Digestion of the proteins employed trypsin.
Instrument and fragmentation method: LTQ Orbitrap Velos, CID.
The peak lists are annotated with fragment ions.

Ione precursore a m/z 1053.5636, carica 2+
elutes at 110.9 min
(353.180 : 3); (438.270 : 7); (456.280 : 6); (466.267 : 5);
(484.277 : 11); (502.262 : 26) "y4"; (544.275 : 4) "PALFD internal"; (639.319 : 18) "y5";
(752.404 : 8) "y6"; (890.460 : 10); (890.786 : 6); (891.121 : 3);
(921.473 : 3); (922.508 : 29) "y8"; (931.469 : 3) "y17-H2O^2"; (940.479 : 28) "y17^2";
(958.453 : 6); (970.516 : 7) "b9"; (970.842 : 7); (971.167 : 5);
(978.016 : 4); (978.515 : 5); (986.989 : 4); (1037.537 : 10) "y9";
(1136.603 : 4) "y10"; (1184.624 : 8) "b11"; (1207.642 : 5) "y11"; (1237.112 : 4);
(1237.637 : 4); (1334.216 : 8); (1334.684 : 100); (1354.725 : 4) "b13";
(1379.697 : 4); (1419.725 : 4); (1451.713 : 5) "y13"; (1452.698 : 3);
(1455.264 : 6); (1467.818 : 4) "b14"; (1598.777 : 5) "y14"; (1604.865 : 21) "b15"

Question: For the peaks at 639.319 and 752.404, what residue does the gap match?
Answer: The match is leucine or isoleucine (L/I): gap 113.085, residue mass 113.084.

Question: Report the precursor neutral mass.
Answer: The expression (m/z − 1.00728) × 2 evaluates to 2105.113 Da.

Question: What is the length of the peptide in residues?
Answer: Length: 19 residues.

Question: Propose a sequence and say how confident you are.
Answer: LLPALFDQ(+0.98)AVDGLLHPETR, 98%

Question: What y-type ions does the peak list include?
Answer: y4, y5, y6, y8, y9, y10, y11, y13, y14 and y17.

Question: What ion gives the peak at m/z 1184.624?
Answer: m/z 1184.624 represents b11, namely the first 11 residues (LLPALFDQAVD), charge 1+.

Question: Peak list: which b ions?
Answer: b9, b11, b13, b14 and b15.

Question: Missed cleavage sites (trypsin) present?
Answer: No site was missed.